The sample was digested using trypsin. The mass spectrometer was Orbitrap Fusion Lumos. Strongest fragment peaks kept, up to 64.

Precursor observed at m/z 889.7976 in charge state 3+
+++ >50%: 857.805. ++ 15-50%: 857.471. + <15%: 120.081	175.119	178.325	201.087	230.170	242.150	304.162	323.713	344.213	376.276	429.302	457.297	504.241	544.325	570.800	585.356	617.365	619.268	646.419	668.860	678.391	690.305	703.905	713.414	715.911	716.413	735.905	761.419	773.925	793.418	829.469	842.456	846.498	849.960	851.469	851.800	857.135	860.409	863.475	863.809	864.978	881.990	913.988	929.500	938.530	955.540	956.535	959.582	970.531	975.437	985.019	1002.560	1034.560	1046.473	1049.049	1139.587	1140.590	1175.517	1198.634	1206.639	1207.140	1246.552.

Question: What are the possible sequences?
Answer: [TMT6plex]-NLQQEIS[Phospho]DLTEQIAEGGK[TMT6plex]R (high); [TMT6plex]-NLQQEISDLT[Phospho]EQIAEGGK[TMT6plex]R (very low)
The doubt is over which residue is modified.

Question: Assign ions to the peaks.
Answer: 175.12: y1, 230.17: tag ion, 323.71: y4++, 344.21: b1, 429.30: a2, 457.30: b2, 544.33: y8++, 585.36: b3, 646.42: y4, 713.41: b4, 715.91: y11++, 716.41: y11++ 13C, 829.47: y6-NH3, 842.46: b5, 846.50: y6, 857.14: precursor-H3PO4+++, 955.54: b6, 959.58: y7, 1139.59: b8-H3PO4

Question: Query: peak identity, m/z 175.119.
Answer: The ion at m/z 175.119 is y1, corresponding to the last residue (R), charge 1+.

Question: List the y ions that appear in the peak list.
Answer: y1, y4, y6, y7, y8 and y11.